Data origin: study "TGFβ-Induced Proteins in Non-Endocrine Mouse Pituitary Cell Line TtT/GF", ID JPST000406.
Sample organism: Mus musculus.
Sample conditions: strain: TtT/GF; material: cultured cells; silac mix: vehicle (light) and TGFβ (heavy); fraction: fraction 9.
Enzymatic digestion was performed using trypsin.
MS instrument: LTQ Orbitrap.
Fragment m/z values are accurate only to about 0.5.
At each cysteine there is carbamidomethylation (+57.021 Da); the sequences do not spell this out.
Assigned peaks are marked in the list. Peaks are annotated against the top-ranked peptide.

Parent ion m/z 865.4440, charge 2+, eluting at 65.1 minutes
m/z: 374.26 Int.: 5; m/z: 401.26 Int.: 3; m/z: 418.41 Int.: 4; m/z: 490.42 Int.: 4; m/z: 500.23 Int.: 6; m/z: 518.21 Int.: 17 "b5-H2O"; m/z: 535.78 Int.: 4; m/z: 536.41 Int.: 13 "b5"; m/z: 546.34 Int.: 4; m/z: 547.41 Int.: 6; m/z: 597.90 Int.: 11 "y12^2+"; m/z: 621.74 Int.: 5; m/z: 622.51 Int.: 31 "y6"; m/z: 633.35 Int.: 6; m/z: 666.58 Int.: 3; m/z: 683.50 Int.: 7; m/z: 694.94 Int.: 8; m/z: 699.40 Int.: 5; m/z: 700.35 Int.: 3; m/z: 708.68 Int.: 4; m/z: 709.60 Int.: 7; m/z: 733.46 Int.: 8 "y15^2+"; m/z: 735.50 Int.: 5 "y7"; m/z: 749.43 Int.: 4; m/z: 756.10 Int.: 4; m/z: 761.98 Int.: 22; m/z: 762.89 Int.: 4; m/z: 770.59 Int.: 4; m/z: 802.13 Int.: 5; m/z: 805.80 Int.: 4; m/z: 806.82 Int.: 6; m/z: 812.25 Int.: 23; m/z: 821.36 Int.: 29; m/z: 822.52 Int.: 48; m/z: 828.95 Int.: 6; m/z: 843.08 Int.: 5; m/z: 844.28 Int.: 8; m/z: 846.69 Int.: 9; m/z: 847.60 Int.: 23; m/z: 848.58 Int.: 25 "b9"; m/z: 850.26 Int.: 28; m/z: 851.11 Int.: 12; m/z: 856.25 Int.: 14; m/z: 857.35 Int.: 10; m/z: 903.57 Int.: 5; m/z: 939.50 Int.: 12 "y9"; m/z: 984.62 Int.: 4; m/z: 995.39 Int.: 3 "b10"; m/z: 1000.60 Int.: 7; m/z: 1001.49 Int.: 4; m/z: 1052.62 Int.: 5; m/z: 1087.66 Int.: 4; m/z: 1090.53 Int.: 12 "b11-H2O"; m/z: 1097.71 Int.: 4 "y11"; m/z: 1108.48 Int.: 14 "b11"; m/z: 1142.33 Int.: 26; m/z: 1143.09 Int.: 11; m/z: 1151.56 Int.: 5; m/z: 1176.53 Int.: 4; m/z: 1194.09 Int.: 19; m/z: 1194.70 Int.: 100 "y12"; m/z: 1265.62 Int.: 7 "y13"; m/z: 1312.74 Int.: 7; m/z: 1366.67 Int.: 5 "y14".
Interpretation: TYVTAPGTGFLPGDTAR[Label:13C(6)]
Certainty: secure, 99%
PTMs: a heavy SILAC label on R17; Formula: C71[13C]6H118N20O25; Mass error: -2.5 ppm; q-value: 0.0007; Source protein: tRNA N6-adenosine threonylcarbamoyltransferase (Osgep, Q8BWU5); Location: 31-47; Species: Mus musculus; Precursor neutral mass: 1728.873 Da